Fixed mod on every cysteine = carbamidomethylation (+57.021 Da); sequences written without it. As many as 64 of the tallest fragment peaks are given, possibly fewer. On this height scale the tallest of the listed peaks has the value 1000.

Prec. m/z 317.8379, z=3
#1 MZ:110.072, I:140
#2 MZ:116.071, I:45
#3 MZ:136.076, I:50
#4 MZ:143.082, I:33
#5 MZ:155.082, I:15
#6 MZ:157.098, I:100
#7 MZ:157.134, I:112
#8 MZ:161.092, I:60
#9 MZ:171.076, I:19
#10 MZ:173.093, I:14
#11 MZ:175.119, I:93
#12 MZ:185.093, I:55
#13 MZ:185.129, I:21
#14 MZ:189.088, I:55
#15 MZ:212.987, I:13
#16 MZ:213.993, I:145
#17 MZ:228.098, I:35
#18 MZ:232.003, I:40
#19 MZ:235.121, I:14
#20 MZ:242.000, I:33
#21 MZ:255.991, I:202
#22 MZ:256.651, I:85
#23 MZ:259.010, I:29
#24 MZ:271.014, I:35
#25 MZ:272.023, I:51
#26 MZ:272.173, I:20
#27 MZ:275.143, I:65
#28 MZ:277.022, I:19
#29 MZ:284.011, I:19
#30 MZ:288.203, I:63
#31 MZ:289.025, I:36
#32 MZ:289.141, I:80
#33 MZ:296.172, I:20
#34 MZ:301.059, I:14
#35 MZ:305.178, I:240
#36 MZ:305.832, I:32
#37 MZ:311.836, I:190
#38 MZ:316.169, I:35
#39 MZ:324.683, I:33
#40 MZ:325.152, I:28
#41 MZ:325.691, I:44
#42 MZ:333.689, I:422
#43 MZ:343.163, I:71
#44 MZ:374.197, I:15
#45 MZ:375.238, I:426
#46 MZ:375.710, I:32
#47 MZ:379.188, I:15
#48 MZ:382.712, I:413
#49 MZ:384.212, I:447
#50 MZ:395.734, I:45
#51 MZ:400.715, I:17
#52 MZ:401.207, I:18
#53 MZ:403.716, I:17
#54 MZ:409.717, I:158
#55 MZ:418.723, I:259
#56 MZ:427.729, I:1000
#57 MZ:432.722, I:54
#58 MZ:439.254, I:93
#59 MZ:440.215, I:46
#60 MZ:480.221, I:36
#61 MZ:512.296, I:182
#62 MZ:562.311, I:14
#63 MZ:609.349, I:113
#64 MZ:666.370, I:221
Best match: PSTGPHSLR
Confidence: 0.99
Alternatives: none
Elemental formula: C40H66N14O13
Calculated monoisotopic mass: 950.4934 Da
Share of listed intensity explained: 68%
Protein's organism: Homo sapiens
Measured neutral mass: 950.492 Da
Order taken from the database: none
Explained peaks: y1+ (175.119), y2+ (288.203), y3+ (375.238), y4+ (512.296), y4++ (256.651), y5+ (609.349), y5++ (305.178), y6+ (666.370), y6++ (333.689), y7++ (384.212), y8++ (427.729), b2+ (185.093), b4+ (343.163), b5+ (440.215), b6++ (289.141), y5-H2O++ (296.172), y6-H2O++ (324.683), y8-H2O++ (418.723), b4-H2O+ (325.152), a2+ (157.098), precursor-H2O+++ (311.836), int. GP (155.082), int. ST-CO (161.092), int. ST-H2O (171.076), int. ST (189.088), int. PH (235.121), imm H (110.072)

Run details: Sampled organism(s): Homo sapiens. Fragmentation technique: HCD.